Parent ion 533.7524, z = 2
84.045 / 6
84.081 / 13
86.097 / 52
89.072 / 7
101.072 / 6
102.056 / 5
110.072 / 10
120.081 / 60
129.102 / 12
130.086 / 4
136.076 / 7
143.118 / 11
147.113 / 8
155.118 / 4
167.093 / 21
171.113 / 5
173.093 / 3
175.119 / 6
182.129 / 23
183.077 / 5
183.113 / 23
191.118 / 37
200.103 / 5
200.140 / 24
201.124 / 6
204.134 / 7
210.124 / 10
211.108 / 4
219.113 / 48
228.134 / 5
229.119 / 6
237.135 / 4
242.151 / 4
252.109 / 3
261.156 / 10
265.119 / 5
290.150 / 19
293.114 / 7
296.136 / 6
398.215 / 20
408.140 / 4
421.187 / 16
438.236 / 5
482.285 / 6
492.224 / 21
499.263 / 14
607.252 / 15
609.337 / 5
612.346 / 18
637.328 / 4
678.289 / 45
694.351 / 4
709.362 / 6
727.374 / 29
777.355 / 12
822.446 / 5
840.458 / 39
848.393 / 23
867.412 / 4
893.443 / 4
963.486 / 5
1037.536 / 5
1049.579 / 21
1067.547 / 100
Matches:
#1 FAAVADAC(cam)GGK	99%
Mods: carbamidomethylation on C8 | Chemical formula: C45H71N13O15S | Precursor mass error: -1.0 ppm | Share of listed intensity explained: 38% | Bonds covered: 9 of 10 | Protein: Hydrolase, TatD family (FUT82_12840, A0A0B7GZX3)
What each peak is:
120.08,immonium F
219.11,b(2)
678.29,y(7)
191.12,a(2)
848.39,y(9)
492.22,y(5)
290.15,b(3)
421.19,y(4)
607.25,y(6)
84.08,immonium K-NH3
777.36,y(8)
129.10,y(1)-H2O
261.16,y(3)
147.11,y(1)
204.13,y(2)
130.09,y(1)-NH3
242.15,int AAV

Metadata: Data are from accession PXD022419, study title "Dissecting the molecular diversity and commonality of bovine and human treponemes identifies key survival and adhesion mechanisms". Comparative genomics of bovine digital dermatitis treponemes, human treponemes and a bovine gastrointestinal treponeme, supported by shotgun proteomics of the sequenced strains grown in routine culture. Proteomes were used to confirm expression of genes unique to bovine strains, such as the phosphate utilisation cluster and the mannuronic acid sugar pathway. Recorded for this sample: organism: Treponema phagedenis; material: cell pellet. The protease here was trypsin. These spectra were measured on Q Exactive.